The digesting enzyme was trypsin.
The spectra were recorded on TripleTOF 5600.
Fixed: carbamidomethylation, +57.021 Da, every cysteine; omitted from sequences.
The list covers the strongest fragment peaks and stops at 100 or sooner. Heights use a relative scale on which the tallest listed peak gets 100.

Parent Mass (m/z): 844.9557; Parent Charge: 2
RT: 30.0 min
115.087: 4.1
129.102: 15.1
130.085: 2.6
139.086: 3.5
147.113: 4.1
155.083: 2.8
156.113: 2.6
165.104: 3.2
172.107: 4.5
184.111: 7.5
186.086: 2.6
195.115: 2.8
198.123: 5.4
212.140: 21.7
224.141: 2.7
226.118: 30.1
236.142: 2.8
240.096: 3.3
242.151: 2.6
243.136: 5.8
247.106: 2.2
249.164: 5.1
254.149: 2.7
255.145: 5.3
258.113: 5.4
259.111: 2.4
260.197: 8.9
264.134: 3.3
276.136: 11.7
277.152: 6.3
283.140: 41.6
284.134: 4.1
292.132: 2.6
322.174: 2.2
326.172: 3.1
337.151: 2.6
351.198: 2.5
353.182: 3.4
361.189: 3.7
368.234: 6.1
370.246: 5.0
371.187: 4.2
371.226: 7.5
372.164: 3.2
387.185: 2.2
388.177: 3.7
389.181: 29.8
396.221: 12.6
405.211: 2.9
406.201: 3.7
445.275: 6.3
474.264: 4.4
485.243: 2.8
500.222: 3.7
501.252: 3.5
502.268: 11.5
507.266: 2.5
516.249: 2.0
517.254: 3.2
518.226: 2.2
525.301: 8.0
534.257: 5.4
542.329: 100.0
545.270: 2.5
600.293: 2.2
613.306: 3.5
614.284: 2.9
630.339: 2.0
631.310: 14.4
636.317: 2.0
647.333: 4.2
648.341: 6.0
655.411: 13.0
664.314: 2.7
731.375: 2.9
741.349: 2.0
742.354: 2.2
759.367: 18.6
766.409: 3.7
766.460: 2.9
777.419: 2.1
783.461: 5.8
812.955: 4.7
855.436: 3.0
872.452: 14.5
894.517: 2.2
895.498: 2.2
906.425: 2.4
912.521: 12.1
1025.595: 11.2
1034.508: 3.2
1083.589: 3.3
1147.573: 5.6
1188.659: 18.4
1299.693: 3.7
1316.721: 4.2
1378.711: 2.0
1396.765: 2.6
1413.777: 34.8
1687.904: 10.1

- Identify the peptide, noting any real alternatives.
  M[+15.9949]KPQYLEQLPGQLK [confident]

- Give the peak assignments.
  129.102 [y_1-H2O], 130.085 [y_1-NH3], 147.113 [y_1], 212.140 [b_2-CH4SO], 259.111 [b_2-NH3], 260.197 [y_2], 276.136 [b_2], 283.140 [int PGQ], 370.246 [y_3-H2O], 371.226 [y_3-NH3], 389.181 [int PQY], 396.221 [int QLPG], 405.211 [int QYL], 445.275 [y_4], 501.252 [b_4], 502.268 [int PQYL], 525.301 [y_5-NH3], 534.257 [int QYLE], 542.329 [y_5], 631.310 [int PQYLE], 636.317 [a_5], 655.411 [y_6], 664.314 [b_5], 759.367 [int PQYLEQ], 766.460 [y_7-NH3], 783.461 [y_7], 812.955 [p-CH4SO 2+], 894.517 [y_8-H2O], 895.498 [y_8-NH3], 906.425 [b_7], 912.521 [y_8], 1025.595 [y_9], 1034.508 [b_8], 1147.573 [b_9], 1188.659 [y_10], 1299.693 [y_11-NH3], 1316.721 [y_11], 1396.765 [y_12-NH3], 1413.777 [y_12]

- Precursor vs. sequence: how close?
  Using the theoretical m/z of 844.9556, one obtains an error of +0.1 ppm.

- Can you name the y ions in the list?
  y1, y2, y4, y5, y6, y7, y8, y9, y10, y11 and y12.

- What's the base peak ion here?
  The m/z 542.329 peak is y_5, meaning the last 5 residues (PGQLK), charge 1+.